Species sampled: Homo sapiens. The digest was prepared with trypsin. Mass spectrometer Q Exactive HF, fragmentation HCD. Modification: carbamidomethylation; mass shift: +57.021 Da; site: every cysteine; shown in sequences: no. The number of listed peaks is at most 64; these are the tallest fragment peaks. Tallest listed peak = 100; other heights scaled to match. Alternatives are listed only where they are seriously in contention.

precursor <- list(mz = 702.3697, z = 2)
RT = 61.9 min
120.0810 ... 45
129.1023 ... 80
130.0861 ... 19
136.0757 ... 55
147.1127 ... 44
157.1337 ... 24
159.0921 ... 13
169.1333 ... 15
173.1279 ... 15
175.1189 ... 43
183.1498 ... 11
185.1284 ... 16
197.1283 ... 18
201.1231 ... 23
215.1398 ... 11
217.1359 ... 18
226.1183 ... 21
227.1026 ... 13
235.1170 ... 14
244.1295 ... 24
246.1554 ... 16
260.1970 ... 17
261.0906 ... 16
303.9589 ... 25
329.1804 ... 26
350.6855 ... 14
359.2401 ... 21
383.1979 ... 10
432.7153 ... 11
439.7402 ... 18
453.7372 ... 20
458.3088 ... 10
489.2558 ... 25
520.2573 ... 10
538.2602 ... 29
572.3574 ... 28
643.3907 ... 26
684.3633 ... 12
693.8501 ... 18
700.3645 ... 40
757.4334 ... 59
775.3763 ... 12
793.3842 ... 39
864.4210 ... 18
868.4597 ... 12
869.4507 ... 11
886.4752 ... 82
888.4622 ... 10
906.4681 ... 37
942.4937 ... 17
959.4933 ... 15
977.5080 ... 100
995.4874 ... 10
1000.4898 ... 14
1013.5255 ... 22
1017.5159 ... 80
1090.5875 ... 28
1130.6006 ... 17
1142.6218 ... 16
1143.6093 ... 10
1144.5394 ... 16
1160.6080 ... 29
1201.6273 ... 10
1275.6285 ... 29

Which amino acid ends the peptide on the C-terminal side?
It is lysine (K).

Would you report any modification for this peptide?
Yes, record deamidation on N2.

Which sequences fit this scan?
KN(+0.98)FATSLYSMIK
ID confidence: 0.99

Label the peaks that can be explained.
* 129.10 = y1-H2O
* 136.08 = imm Y
* 120.08 = imm F
* 147.11 = y1
* 1275.63 = y11
* 1160.61 = y10
* 244.13 = b2
* 1013.53 = y9
* 226.12 = b2-H2O
* 130.09 = y1-NH3
* 693.85 = p-NH3 2+
* 260.20 = y2
* 942.49 = y8
* 1144.54 = b10
* 227.10 = b2-NH3
* 995.49 = b9-H2O